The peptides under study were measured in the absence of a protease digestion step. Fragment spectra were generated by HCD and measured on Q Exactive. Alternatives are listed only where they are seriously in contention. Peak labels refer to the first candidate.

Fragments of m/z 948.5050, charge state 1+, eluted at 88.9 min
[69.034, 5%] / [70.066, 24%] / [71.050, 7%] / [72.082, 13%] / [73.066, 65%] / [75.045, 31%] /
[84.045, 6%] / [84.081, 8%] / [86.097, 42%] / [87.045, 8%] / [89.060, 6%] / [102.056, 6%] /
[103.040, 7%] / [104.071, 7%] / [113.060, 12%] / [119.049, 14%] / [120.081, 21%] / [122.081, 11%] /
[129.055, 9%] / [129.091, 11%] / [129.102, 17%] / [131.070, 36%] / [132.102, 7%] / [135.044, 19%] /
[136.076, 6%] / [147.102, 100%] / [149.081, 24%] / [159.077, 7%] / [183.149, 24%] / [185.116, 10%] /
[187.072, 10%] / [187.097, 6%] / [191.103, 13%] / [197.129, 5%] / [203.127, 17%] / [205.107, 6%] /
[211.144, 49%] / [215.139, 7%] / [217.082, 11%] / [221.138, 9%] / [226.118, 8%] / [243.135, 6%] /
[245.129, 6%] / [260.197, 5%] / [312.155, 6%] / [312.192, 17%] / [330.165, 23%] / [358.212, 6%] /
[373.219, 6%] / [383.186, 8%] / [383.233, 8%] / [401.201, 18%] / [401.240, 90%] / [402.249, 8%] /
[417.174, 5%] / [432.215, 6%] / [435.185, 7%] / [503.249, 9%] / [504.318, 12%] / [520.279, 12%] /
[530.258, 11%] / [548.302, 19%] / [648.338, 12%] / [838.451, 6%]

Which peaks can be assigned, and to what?
* 191.103 = y2
* 401.240 = y4
* 548.302 = y5
* 217.082 = b2
* 330.165 = b3
* 401.201 = b4
* 383.233 = y4-H2O
* 383.186 = b4-H2O
* 530.258 = b5-H2O
* 312.192 = int. PIT
* 358.212 = int. FPI
* 70.066 = P immonium
* 84.045 = E-H2O immonium
* 86.097 = L/I immonium
* 102.056 = E immonium
* 120.081 = F immonium

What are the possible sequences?
SELAFPITA
Probability correct: 0.99
Close rivals: none

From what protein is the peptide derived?
Shieldin complex subunit 2 (SHLD2, Q86V20), residues 664 to 672.

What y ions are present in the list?
y2, y4 and y5.